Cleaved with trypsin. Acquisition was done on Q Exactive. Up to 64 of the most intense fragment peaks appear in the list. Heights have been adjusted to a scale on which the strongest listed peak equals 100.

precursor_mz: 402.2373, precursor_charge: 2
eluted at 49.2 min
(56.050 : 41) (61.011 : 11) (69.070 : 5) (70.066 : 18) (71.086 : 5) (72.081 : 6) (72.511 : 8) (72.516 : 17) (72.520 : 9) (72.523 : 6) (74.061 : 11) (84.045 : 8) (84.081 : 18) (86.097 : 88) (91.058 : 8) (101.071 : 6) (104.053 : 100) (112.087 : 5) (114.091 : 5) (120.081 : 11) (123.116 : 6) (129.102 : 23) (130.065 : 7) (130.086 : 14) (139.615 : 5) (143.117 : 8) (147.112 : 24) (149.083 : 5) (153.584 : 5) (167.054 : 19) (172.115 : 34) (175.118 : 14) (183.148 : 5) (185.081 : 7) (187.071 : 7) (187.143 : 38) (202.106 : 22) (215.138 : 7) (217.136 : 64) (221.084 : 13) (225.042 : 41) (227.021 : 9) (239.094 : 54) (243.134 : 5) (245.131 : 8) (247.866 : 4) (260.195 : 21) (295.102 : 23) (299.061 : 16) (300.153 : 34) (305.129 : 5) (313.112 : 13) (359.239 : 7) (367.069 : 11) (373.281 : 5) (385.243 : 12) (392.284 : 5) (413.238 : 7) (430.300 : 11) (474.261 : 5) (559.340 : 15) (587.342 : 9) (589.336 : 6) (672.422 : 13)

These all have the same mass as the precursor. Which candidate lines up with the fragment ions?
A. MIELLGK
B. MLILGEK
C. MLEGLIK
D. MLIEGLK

C; MLEGLIK. The counts of b and y ions that match are 5 for A, 4 for B, 7 for C and 5 for D.

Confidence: 99%
Peak annotations: 84.045: immonium E-H2O, 84.081: immonium K-NH3, 86.097: immonium L/I, 104.053: immonium M, 129.102: y1-H2O, 130.086: y1-NH3, 147.112: y1, 217.136: a2, 245.131: b2, 260.195: y2, 300.153: internal LEG, 373.281: y3, 413.238: internal LEGL, 430.300: y4, 559.340: y5, 672.422: y6